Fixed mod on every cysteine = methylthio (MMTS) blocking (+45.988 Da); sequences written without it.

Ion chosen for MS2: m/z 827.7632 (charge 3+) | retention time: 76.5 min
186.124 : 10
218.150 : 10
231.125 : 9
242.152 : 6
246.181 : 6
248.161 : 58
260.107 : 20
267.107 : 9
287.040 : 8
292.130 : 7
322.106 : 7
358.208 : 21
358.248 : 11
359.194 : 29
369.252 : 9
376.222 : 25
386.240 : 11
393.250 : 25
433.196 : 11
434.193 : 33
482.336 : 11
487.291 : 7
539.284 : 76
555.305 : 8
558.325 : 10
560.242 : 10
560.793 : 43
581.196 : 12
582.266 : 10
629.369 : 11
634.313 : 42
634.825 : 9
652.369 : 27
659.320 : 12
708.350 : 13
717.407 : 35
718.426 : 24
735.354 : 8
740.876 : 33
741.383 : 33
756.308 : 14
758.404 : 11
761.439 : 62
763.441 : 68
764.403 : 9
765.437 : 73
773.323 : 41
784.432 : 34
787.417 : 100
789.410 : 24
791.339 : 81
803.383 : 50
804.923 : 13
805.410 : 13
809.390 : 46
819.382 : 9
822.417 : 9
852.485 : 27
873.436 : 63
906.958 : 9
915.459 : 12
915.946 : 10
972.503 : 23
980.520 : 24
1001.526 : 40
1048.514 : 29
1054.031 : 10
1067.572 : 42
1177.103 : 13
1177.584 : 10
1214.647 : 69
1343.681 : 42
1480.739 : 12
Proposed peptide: KGSITAAEDKHEFSQSIIYQTK
Estimated confidence: 0.90
Modifications: none
Formula: C109H173N29O37
Theoretical neutral mass: 2480.2547 Da
Precursor error: +5.3 ppm
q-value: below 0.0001
From protein: Pleiotropic ABC efflux transporter of multiple drugs (PDR5, P33302)
Observed mass: 2480.268 Da
Fragment annotation: {"y2": 248.161, "y3": 376.222, "y4": 539.284, "y5": 652.369, "y6": 765.437, "y7": 852.485, "y9": 1067.572, "y10": 1214.647, "y11": 1343.681, "y12": 1480.739, "y12++": 740.876, "y13++": 804.923, "y18++": 1048.514, "y21++": 1177.103, "b2": 186.124, "b4": 386.240, "b5": 487.291, "b6": 558.325, "b7": 629.369, "b8": 758.404, "b9": 873.436, "b10": 1001.526, "b12++": 634.313, "b17++": 915.459, "y3-H2O": 358.208, "y3-NH3": 359.194, "b8-NH3": 741.383, "b11-H2O++": 560.793, "b17-NH3++": 906.958, "a4": 358.248, "int. HE": 267.107, "int. YQ": 292.130}

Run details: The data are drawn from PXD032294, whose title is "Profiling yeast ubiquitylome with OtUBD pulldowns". The sample material stems from Saccharomyces cerevisiae. The study tests an affinity resin built from a high-affinity ubiquitin-binding domain (OtUBD) for enriching ubiquitylated proteins from budding yeast lysates. One experiment compares OtUBD resin with a control resin under native and denaturing lysis. A second compares OtUBD-enriched ubiquitylomes of wild-type yeast with E3 ligase deletion strains (bre1Δ, pib1Δ) by label-free quantitation. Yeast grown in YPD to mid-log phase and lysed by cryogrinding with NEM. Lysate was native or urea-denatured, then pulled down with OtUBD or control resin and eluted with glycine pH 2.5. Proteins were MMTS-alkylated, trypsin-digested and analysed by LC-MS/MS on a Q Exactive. Recorded for this sample: material: whole cell lysate, affinity pulldown eluate; medium: YPD; time: mid-exponential phase. Proteolysis: trypsin. For these measurements the instrument was Q Exactive.